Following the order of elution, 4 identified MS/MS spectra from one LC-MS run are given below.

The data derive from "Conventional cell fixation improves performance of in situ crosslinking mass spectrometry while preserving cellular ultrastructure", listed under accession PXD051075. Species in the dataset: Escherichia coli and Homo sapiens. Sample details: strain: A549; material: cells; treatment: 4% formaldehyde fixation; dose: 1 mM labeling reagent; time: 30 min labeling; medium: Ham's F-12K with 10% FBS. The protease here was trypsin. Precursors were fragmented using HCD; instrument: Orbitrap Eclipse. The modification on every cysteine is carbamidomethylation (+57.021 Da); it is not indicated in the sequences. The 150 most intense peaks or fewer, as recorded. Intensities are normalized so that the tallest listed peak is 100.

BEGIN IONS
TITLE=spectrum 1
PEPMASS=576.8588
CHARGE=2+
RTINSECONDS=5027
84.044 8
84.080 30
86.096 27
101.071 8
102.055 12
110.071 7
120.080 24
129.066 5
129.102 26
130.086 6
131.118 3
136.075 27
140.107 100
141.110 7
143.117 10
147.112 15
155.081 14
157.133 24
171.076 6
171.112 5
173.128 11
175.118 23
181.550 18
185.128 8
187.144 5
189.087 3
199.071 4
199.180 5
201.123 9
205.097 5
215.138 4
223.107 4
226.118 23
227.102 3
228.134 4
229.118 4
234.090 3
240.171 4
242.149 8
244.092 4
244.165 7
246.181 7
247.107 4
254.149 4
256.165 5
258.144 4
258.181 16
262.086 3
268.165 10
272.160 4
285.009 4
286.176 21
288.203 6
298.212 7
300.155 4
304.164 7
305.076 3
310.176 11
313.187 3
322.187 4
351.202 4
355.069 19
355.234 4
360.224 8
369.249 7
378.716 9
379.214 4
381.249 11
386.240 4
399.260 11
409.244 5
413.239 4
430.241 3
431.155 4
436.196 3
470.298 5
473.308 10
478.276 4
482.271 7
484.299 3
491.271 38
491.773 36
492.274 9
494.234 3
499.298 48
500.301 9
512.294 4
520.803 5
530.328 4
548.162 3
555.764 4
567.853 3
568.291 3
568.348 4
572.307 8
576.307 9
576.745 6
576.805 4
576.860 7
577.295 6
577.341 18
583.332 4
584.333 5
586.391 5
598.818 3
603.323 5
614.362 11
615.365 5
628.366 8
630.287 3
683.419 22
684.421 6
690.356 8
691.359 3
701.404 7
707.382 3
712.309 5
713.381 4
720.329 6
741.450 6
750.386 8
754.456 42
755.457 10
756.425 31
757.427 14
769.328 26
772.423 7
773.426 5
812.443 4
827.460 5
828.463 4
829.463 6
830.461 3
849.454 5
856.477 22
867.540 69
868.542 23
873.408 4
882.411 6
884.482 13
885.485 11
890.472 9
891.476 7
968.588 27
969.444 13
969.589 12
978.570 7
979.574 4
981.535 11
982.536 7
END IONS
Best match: K[Propionyl]TLAK[Propionyl]PNIR
ID confidence: fairly confident, 85%
Next best: another sequence or form (doubtful, 15%)
Elemental formula: C52H93N15O14
Residues the ladder does not order: P6-N7
Peak assignments: imm(L/I) 86.096 | a1 157.133 | y1 175.118 | a2 258.181 | b2-H2O 268.165 | b2 286.176 | y2 288.203 | internal LAK[Propionyl] 369.249 | b3-H2O 381.249 | b3 399.260 | b4 470.298 | y4-NH3 482.271 | y4 499.298 | y4 iso1 500.301 | p-H2O^2 567.853 | p-NH3^2 568.348 | p^2 576.860 | y5 683.419 | y5 iso1 684.421 | y6 754.456 | y6 iso1 755.457 | y7 867.540 | y7 iso1 868.542 | y8 968.588 | y8 iso1 969.589

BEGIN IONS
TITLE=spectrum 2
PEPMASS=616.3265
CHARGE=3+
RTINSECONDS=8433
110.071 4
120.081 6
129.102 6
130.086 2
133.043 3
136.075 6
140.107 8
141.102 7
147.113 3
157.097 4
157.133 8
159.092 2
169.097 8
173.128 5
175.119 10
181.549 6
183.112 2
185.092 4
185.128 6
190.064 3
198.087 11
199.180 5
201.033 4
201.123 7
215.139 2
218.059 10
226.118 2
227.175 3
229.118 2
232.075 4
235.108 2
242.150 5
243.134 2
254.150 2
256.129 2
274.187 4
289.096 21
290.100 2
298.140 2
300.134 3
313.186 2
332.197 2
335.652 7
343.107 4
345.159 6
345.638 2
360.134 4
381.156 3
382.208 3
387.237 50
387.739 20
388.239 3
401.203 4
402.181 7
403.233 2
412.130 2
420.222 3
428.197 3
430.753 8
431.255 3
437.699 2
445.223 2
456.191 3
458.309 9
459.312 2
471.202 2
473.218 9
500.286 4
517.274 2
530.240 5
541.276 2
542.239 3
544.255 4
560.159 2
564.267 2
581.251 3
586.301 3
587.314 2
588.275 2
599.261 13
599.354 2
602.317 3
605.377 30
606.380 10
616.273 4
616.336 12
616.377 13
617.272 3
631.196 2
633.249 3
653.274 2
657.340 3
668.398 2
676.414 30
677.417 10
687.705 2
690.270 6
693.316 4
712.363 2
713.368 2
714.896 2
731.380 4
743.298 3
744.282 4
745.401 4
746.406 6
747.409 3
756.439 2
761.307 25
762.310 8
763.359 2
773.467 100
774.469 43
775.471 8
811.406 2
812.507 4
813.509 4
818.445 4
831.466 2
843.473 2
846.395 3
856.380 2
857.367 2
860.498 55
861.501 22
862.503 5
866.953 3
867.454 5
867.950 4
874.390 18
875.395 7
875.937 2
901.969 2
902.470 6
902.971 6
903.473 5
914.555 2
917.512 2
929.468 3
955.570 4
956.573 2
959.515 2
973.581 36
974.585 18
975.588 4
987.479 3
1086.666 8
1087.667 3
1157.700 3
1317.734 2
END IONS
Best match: GCALQCAILSPAFK[Propionyl]VR
ID confidence: fairly confident, 90%
Elemental formula: C81H135N23O22S2
Residues the ladder does not order: G1-C2
Peak assignments: imm(F) 120.081 | imm(C(cam)) 133.043 | internal PA-CO 141.102 | internal SP-CO 157.097 | internal AL-CO 157.133 | internal PA 169.097 | internal LS-CO 173.128 | y1 175.119 | internal LS-H2O 183.112 | internal SP 185.092 | internal AL 185.128 | a2 190.064 | internal IL-CO 199.180 | internal LS 201.123 | b2 218.059 | internal IL 227.175 | internal CA 232.075 | internal LQ 242.150 | internal SPA 256.129 | y2 274.187 | b3 289.096 | b3 iso1 290.100 | internal ALQ 313.186 | internal FK[Propionyl] 332.197 | internal CAL 345.159 | internal QCA 360.134 | y6^2 387.237 | y6^2 iso1 387.739 | y6^2 iso2 388.239 | b4 402.181 | internal AFK[Propionyl] 403.233 | y7^2 430.753 | y7^2 iso1 431.255 | y3 458.309 | y3 iso1 459.312 | internal CALQ 473.218 | internal PAFK[Propionyl] 500.286 | b5 530.240 | internal PAFK[Propionyl]V 599.354 | y4 605.377 | y4 iso1 606.380 | y5 676.414 | y5 iso1 677.417 | b6 690.270 | b7-H2O 743.298 | b7-NH3 744.282 | y6-NH3 756.439 | b7 761.307 | b7 iso1 762.310 | y6 773.467 | y6 iso1 774.469 | y6 iso2 775.471 | y7-NH3 843.473 | a8 846.395 | b8-H2O 856.380 | b8-NH3 857.367 | y7 860.498 | y7 iso1 861.501 | y7 iso2 862.503 | b8 874.390 | b8 iso1 875.395 | y8-H2O 955.570 | y8-H2O iso1 956.573 | y8 973.581 | y8 iso1 974.585 | y8 iso2 975.588 | b9 987.479 | y9 1086.666 | y9 iso1 1087.667 | y10 1157.700 | y11 1317.734

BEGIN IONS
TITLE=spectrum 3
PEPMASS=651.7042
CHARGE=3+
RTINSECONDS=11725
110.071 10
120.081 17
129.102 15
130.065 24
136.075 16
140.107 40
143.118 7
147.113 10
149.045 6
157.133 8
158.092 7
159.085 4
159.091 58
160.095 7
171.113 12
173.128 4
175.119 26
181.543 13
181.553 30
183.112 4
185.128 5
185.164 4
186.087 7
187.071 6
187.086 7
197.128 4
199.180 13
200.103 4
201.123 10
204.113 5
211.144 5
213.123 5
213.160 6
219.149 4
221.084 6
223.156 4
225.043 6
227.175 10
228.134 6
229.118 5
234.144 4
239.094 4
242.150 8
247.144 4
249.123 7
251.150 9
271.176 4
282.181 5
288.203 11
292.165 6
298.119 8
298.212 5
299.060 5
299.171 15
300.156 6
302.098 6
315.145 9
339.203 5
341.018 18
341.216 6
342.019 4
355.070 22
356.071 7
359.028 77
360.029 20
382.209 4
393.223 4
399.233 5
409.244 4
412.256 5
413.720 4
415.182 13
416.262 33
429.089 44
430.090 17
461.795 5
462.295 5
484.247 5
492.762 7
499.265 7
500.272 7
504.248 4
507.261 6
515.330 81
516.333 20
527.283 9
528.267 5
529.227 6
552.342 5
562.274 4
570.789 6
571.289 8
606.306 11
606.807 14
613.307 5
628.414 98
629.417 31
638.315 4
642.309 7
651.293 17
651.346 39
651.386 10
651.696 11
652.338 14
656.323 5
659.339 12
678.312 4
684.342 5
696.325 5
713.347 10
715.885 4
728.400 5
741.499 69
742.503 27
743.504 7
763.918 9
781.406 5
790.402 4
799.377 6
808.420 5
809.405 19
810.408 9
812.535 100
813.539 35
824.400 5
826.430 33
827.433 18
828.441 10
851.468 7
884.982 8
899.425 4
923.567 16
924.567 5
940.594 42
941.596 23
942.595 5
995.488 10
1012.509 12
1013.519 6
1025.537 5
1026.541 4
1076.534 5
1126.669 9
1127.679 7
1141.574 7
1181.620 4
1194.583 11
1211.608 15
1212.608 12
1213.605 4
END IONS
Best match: LGEDLNK[Propionyl]WQALLVQIR selected as M+1
ID confidence: fairly confident, 90%
Elemental formula: C89H146N24O25
Residues the ladder does not order: L1-G2
Peak assignments: a2 143.118 | internal AL-CO 157.133 | y1-NH3 158.092 | imm(W) 159.091 | imm(W) iso1 160.095 | b2 171.113 | y1 175.119 | internal AL 185.128 | internal LV-CO 185.164 | internal GE 187.071 | internal LL-CO 199.180 | internal QA 200.103 | internal DL-CO 201.123 | internal LV 213.160 | internal LL 227.175 | internal LN 228.134 | internal DL 229.118 | internal QI 242.150 | y2-NH3 271.176 | y2 288.203 | internal ALL 298.212 | internal NK[Propionyl] 299.171 | b3 300.156 | internal GED 302.098 | internal WQ 315.145 | internal LVQ 341.216 | y3-NH3 399.233 | internal LNK[Propionyl] 412.256 | b7^2 413.720 | b4 415.182 | y3 416.262 | internal K[Propionyl]WQ 499.265 | a5 500.272 | y4 515.330 | y4 iso1 516.333 | internal DLNK[Propionyl] 527.283 | b5 528.267 | b9-NH3^2 562.274 | b9^2 570.789 | b9^2 iso1 571.289 | b10^2 606.306 | b10^2 iso1 606.807 | internal NK[Propionyl]WQ 613.307 | y5 628.414 | y5 iso1 629.417 | b6 642.309 | y6 741.499 | y6 iso1 742.503 | y6 iso2 743.504 | b7-H2O 808.420 | b7-NH3 809.405 | b7-NH3 iso1 810.408 | y7 812.535 | y7 iso1 813.539 | b7 826.430 | b7 iso1 827.433 | b7 iso2 828.441 | y8-NH3 923.567 | y8-NH3 iso1 924.567 | y8 940.594 | y8 iso1 941.596 | y8 iso2 942.595 | b8-NH3 995.488 | b8 1012.509 | b8 iso1 1013.519 | y9 1126.669 | y9 iso1 1127.679 | b10-NH3 1194.583 | b10 1211.608 | b10 iso1 1212.608 | b10 iso2 1213.605

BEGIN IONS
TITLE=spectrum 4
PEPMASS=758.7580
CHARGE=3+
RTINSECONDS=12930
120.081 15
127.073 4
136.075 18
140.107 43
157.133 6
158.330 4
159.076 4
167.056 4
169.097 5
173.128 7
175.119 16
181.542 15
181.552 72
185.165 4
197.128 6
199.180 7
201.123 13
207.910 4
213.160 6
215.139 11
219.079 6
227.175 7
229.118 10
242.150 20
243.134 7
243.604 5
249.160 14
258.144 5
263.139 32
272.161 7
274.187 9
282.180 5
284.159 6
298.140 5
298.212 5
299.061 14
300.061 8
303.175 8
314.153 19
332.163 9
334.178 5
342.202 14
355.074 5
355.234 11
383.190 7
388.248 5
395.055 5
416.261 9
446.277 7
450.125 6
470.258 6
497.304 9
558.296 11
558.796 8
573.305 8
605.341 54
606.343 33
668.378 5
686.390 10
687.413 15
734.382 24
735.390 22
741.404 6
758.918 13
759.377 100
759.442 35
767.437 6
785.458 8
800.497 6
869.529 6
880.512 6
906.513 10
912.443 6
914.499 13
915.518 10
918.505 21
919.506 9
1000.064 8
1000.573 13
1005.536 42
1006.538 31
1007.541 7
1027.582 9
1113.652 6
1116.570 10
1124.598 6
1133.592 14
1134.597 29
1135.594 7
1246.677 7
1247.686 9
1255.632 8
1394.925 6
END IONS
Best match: MSLLQLVEILQSK[Propionyl]EPAYVR selected as M+1
ID confidence: fairly confident, 90%
Elemental formula: C103H173N25O30S
Residues the ladder does not order: M1-S2, L4-Q5, P15-Y17
Peak assignments: imm(Y) 136.075 | y1 175.119 | b2 219.079 | y2 274.187 | internal EPA 298.140 | y5^2 303.175 | b3-H2O 314.153 | b3 332.163 | internal AYV 334.178 | internal LVE 342.202 | internal LLQ 355.234 | internal QLVE 470.258 | y9-H2O^2 558.296 | y9-H2O^2 iso1 558.796 | b5 573.305 | y5 605.341 | y5 iso1 606.343 | b6-H2O 668.378 | b6 686.390 | y6 734.382 | y6 iso1 735.390 | b7 785.458 | b8 914.499 | y7 918.505 | y7 iso1 919.506 | y8 1005.536 | y8 iso1 1006.538 | y8 iso2 1007.541 | b9 1027.582 | y9-NH3 1116.570 | y9 1133.592 | y9 iso1 1134.597 | y9 iso2 1135.594 | y10 1246.677 | y10 iso1 1247.686